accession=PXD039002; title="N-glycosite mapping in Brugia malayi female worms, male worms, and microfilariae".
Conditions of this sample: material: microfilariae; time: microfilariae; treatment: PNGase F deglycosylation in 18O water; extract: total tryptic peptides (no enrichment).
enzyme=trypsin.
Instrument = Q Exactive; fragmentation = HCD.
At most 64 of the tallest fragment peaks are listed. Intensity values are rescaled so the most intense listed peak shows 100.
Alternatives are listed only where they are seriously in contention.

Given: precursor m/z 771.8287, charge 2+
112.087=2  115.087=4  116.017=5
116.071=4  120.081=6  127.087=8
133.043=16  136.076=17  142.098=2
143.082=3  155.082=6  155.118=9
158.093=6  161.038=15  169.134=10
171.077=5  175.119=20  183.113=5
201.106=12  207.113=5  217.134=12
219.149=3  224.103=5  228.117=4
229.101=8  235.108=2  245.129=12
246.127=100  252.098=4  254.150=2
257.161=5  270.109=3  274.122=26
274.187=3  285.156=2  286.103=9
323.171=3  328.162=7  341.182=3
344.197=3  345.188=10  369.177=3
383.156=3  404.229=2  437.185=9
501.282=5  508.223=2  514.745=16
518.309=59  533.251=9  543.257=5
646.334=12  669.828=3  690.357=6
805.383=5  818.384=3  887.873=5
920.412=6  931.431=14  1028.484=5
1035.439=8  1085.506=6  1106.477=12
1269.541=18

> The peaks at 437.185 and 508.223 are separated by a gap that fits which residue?
They sit 71.038 apart, and that matches alanine (A) (residue mass 71.037).

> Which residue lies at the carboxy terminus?
It is arginine (R).

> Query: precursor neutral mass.
Mass (neutral) 1541.643 Da, computed as (m/z − 1.00728) × 2.

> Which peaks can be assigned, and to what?
m/z 112.087: imm. R-NH3
m/z 120.081: imm. F
m/z 133.043: a1
m/z 136.076: imm. Y
m/z 158.093: y1-NH3
m/z 175.119: y1
m/z 207.113: internal YA-CO
m/z 217.134: internal PF-CO
m/z 235.108: internal YA
m/z 245.129: internal PF
m/z 246.127: a2
m/z 257.161: y2-NH3
m/z 270.109: internal GDP
m/z 274.122: b2
m/z 274.187: y2
m/z 344.197: internal PFV
m/z 404.229: y3-NH3
m/z 437.185: b3
m/z 501.282: y4-NH3
m/z 508.223: b4
m/z 518.309: y4
m/z 690.357: y6
m/z 805.383: y7
m/z 920.412: y8
m/z 1035.439: y9
m/z 1106.477: y10
m/z 1269.541: y11

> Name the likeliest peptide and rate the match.
C[Carbamidomethyl]IYADDDGDPFVR (prob. 99%)

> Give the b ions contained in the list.
b2, b3 and b4.